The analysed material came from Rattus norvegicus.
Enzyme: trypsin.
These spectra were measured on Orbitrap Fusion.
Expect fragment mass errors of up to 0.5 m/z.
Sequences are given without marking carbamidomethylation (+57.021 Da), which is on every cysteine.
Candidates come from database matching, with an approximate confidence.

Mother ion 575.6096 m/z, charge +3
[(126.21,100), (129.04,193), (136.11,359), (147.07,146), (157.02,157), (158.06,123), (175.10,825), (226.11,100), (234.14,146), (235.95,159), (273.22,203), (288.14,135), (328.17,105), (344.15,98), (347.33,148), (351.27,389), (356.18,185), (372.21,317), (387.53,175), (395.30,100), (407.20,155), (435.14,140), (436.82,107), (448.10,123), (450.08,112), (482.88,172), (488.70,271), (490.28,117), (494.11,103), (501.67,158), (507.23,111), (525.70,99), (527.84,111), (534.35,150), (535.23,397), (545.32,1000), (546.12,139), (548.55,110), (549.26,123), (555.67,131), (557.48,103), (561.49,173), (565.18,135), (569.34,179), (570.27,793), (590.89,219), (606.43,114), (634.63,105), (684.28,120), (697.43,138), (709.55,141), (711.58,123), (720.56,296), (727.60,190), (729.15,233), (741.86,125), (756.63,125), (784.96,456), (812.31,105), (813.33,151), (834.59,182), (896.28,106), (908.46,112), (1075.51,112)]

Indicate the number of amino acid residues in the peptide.
14 residues long.

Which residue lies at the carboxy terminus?
Arginine, i.e. R.

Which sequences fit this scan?
RNTYVCTERPGSER (0.99)

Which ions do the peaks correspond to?
y1 (175.10), y5 (545.32), y5^2 (273.22), y6^2 (351.27), y13^2 (784.96), b3 (372.21), b4 (535.23), b9^2 (590.89), b12^2 (711.58), y1-18 (157.02), a1 (129.04), a3 (344.15), y4 or b7^2 (448.10), Imm-Y (136.11), y5 13C (546.12)

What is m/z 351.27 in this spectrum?
That's y6^2 at m/z 351.27, in other words the last 6 residues (RPGSER), charge 2+.

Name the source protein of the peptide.
MAP/microtubule affinity-regulating kinase 4 (Mark4, D4A6T9), residues 509 to 522.

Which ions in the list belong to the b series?
b3, b4, b9 and b12.